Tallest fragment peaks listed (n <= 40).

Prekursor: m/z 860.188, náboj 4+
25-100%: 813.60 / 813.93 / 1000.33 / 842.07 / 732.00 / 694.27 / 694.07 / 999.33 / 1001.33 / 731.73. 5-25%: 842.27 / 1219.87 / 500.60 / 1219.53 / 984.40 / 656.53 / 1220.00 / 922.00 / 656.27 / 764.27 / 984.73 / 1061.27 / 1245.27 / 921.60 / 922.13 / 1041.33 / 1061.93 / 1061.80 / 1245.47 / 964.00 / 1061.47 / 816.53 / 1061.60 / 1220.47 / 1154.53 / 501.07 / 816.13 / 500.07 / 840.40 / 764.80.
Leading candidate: [TMTpro]-FNK[TMTpro]DQQSAFYEILNMPN[Deamidated]LNEEQR
Estimated confidence: very low, 15%
Also possible: [TMTpro]-FNK[TMTpro]DQQSAFYEILNMPNLN[Deamidated]EEQR - very low, 15%; [TMTpro]-FNK[TMTpro]DQQSAFYEILNMPNLNEEQ[Deamidated]R - very low, 10%; [TMTpro]-FNK[TMTpro]DQ[Deamidated]QSAFYEILNMPNLNEEQR - very low, 5%; none of these - low, 55%
Localization is not certain.
Precursor neutral mass: 3436.723 Da
Fragment annotation for the leading candidate: 1000.33 [y8]; 1001.33 [y8+i]; 1219.87 [b15^2]; 984.40 [b11^2]; 1245.47 [y10]; 500.07 [b3^2]

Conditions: In terms of species, the sample is from Homo sapiens. Conditions of this sample: material: pluripotent stem cell chromatin; extract: anti-PCGF3+5 chromatin immunoprecipitation (RIME). Protease: trypsin. Run on Orbitrap Fusion Lumos, fragmented with CID. Fragments were measured at unit resolution, so match them within 0.5 m/z.